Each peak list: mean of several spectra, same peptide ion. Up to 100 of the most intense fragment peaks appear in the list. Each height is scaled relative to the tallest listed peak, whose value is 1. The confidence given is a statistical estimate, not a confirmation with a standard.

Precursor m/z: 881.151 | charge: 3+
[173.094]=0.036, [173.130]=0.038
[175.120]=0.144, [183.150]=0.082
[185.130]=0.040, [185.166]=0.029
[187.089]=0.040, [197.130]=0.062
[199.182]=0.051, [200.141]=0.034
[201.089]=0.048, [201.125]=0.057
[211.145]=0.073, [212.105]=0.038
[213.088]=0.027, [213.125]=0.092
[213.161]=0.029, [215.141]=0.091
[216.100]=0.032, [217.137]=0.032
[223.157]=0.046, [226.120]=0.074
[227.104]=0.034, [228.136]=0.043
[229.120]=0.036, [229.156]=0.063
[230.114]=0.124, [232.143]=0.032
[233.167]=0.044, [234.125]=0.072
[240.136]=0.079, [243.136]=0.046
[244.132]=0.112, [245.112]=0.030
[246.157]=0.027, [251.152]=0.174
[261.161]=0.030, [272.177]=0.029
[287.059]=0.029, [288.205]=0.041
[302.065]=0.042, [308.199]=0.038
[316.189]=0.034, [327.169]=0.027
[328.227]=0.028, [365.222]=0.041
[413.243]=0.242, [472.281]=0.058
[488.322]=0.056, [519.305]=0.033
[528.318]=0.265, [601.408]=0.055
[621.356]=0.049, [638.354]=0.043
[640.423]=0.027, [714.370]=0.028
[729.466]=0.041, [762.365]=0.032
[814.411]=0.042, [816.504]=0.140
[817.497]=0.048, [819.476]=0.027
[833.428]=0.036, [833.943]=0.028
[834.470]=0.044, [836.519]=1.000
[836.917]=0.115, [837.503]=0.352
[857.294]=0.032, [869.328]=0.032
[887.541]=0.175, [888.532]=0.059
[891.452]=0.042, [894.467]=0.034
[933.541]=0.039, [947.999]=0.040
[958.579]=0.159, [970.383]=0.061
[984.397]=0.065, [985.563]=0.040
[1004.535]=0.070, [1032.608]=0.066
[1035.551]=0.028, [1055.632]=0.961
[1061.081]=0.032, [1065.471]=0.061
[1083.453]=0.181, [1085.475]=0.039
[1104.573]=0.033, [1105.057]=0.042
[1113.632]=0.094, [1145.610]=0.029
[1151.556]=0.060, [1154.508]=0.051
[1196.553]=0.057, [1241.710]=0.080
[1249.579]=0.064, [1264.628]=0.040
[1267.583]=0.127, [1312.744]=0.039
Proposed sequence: LSKLLTGEC[+57.0215]DVLAWPAASQLSILR
Conf.: 0.99
Alternative assignments: none close
Chemical formula: C118H197N31O35S | Organism: Escherichia coli | Order not shown by the fragments: L1-S2, K3-L12, S21-I22
Fragment ions:
173.13  a2
175.12  y1
201.13  b2
212.11  AAS-18 internal
230.11  AAS internal
240.14  PAA internal
288.21  y2
327.17  PAAS internal
328.23  LLT internal
413.24  b8-17^2
488.32  y4
528.32  y10^2
601.41  y5
621.36  y11^2
729.47  y6
816.50  y7
817.50  y7 13C
833.94  b15-17^2
887.54  y8
888.53  y8 13C
948.00  b18-18^2
958.58  y9
1055.63  y10
1241.71  y11
1312.74  y12

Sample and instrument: The biological source of the sample is Escherichia coli. Fragmentation type: HCD.